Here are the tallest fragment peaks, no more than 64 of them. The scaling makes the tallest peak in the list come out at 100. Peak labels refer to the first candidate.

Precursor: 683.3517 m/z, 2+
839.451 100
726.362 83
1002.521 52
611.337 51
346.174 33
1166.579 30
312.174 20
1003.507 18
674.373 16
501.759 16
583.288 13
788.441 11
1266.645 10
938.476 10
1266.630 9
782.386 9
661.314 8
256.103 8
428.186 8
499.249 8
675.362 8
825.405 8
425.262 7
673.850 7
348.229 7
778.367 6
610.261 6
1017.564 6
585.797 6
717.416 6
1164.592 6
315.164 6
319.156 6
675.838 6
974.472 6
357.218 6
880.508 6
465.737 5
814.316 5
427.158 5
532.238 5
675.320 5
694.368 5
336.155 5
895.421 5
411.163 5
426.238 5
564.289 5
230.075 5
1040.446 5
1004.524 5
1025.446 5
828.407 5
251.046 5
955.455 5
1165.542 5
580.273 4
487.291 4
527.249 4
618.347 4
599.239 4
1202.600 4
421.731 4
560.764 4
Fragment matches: y2+ +HR = 312.174, y3+ +I = 425.262, y4+ +W = 611.337, y5+ +D = 726.362, y6+ +L = 839.451, y7+ +Y = 1002.521, y7++ = 501.759, y8++ +Y = 583.288, y9+ +T = 1266.630, b4+ = 527.249, b3-H2O+ = 346.174
Hits:
1. VTYYLDWIHR - confident
Share of listed intensity explained: 52% | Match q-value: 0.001 | Residues the ladder does not order: H9-R10

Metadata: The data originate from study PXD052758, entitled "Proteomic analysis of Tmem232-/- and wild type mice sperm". The sample under study is from Mus musculus. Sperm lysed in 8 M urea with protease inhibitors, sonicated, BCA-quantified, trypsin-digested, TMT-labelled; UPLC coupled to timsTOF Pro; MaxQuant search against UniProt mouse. Sample conditions: material: sperm from caudal epididymis; time: 8 weeks old; multiplexed genotypes: Tmem232 knockout and wild type. For digestion, trypsin was used. Recorded on timsTOF Pro. Note that fragments of known charge are reported as if singly charged.